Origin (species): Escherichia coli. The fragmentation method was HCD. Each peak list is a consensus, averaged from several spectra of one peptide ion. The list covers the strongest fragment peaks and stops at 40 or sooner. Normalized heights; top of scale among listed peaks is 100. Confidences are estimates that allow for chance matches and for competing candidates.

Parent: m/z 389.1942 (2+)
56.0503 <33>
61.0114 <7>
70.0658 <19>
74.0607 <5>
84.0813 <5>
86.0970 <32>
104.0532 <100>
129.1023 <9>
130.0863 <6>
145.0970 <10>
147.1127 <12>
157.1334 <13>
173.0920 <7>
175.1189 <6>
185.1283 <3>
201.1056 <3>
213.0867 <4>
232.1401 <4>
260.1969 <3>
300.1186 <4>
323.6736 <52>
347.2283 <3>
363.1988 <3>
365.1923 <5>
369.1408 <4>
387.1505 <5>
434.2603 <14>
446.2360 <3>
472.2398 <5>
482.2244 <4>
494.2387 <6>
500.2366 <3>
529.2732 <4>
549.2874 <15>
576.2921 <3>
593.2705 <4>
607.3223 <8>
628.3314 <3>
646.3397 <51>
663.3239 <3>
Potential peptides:
1. MPDSSLK | confident
PTMs: none
Bonds covered: 6 of 6
Organism: Escherichia coli
Peak assignments: 70.0658 -> Imm-P, 84.0813 -> Imm-K-NH3, 86.0970 -> Imm-L/I, 104.0532 -> Imm-M, 129.1023 -> y1-H2O, 130.0863 -> y1-NH3, 147.1127 -> y1, 201.1056 -> a2, 213.0867 -> int. PD, 260.1969 -> y2, 300.1186 -> int. PDS, 323.6736 -> y6++, 347.2283 -> y3, 387.1505 -> int. PDSS, 434.2603 -> y4, 500.2366 -> int. PDSSL, 549.2874 -> y5, 628.3314 -> y6-H2O, 646.3397 -> y6